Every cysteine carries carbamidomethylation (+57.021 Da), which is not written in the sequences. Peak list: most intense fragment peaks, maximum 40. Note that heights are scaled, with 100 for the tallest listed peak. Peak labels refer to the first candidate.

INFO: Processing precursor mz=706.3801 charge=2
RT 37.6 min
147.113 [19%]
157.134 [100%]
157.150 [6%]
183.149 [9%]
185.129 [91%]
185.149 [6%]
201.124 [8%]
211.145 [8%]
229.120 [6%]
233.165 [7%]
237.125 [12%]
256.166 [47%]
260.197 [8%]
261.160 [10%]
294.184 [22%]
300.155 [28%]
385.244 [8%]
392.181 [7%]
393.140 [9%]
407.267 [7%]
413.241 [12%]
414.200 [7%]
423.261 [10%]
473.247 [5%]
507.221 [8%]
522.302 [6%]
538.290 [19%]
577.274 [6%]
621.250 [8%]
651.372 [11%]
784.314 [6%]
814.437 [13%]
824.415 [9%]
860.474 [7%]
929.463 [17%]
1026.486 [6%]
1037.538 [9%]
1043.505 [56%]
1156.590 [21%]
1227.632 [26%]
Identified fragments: y1+ +K at 147.113; y2+ +L at 260.197; y3+ +Y at 423.261; y4+ +D at 538.290; y5+ +I at 651.372; y6+ +Y at 814.437; y7+ +D at 929.463; y8+ +N at 1043.505; y9+ +I at 1156.590; y10+ +A at 1227.632; b2+ +AL at 185.129; b3+ +A at 256.166; y8-NH3+ at 1026.486; a2+ at 157.134; internal ID-CO at 201.124; internal ID at 229.120; internal DYI at 392.181; internal NDY at 393.140; internal AIND at 414.200
Proposed sequence: ALAINDYIDYLK - 99%
Calculated monoisotopic mass: 1410.7395 Da; Explained intensity: 71%; Observed mass: 1410.746 Da; Stretches of unproven order: A1-L2

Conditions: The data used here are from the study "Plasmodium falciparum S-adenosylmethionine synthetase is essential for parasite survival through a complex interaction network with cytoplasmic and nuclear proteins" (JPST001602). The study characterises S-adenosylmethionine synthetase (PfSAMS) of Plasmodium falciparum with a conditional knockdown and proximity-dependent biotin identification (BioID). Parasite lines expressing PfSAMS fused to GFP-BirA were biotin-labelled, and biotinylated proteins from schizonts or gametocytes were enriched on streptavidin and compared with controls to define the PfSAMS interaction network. Recorded for this sample: organism: Plasmodium falciparum; strain: NF54; extract: streptavidin pull-down of biotinylated proteins; method: nanoLC-MS/MS Orbitrap Exploris 480 DDA positive mode. Proteins were proteolysed with trypsin. Fragmentation mode: HCD.